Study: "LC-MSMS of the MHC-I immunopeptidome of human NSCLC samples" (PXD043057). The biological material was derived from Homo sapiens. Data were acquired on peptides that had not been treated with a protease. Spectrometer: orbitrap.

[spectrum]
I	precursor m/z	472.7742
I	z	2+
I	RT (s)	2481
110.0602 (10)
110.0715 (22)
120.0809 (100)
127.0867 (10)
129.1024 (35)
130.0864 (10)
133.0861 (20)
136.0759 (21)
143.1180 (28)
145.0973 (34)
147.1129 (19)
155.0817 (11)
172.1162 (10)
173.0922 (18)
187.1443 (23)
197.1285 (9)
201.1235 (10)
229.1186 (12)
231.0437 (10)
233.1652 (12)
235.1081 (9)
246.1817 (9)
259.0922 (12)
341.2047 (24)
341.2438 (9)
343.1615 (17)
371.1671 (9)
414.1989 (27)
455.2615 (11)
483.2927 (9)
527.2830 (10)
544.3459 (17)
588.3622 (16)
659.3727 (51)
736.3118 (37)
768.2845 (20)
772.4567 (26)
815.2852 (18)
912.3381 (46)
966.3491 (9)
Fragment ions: 147.1129 [y1 +K] | 246.1817 [y2 +V] | 544.3459 [y5 +LNA] | 659.3727 [y6 +D] | 772.4567 [y7 +L] | 173.0922 [b2 +AT] | 129.1024 [y1-18] | 130.0864 [y1-17] | 155.0817 [b2-18] | 145.0973 [a2] | 343.1615 [int DLN] | 414.1989 [int DLNA]
Candidate peptides:
* ATLDLNAVK 99%
Chemical formula: C41H73N11O14; Precursor mass error: +0.0 ppm; Explained intensity: 34%; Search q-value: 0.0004; From protein: Sister chromatid cohesion protein PDS5 homolog B (PDS5B, Q9NTI5); Neutral mass: 943.534 Da